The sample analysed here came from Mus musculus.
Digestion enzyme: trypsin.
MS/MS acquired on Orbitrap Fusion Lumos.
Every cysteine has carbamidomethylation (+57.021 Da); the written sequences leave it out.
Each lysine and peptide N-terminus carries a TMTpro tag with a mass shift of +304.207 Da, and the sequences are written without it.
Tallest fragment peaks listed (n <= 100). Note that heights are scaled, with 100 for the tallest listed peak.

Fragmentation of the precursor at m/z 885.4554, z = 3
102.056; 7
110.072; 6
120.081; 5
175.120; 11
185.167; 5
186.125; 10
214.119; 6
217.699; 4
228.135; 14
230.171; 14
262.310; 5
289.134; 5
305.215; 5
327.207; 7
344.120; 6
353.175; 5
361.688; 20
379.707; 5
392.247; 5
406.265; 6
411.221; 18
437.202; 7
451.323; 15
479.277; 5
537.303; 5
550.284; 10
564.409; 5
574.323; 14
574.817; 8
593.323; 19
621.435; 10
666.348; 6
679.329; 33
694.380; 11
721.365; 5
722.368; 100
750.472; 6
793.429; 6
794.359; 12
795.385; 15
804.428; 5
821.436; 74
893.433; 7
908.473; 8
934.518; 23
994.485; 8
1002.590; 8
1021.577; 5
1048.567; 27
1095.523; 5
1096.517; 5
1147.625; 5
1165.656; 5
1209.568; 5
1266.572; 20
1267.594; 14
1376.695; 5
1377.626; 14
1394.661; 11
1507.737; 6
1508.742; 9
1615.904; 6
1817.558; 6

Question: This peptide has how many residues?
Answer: A total of 21 residues.

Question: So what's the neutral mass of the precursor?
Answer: The m/z less the proton mass (1.00728), all multiplied by 3, is 2653.344 Da.

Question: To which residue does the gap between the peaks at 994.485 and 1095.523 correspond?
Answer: Peak-to-peak difference 101.038; matches threonine (T), residue mass 101.048.

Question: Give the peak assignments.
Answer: 102.056 imm. E | 175.120 y1 | 186.125 internal NV-CO | 214.119 internal NV | 228.135 internal LN | 289.134 y2-NH3 | 305.215 intact tag | 327.207 internal VLN | 392.247 b1 | 437.202 y3 | 479.277 b2 | 550.284 y4 | 593.323 b3 | 679.329 y5 | 722.368 b4 | 794.359 y6 | 795.385 y14-NH3++ | 821.436 b5 | 893.433 y7 | 908.473 y16-H2O++ | 934.518 b6 | 994.485 y8 | 1048.567 b7 | 1095.523 y9 | 1147.625 b8 | 1209.568 y10 | 1266.572 y11 | 1377.626 y12-NH3 | 1394.661 y12 | 1507.737 y13 | 1508.742 y13 13C

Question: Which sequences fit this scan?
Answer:
1) SSNEVLNVIQGNTTVDELMMR, probability 0.99

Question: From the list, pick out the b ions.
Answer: b1, b2, b3, b4, b5, b6, b7 and b8.

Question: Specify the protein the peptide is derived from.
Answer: FAS-associated factor 1 (Faf1, P54731), residues 458 to 478.

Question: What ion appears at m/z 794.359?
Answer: Assignment for m/z 794.359: y6, i.e. the last 6 residues (DELMMR), charge 1+.

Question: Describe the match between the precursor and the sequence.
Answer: The theoretical value, m/z 885.4531, yields a relative error of +2.6 ppm.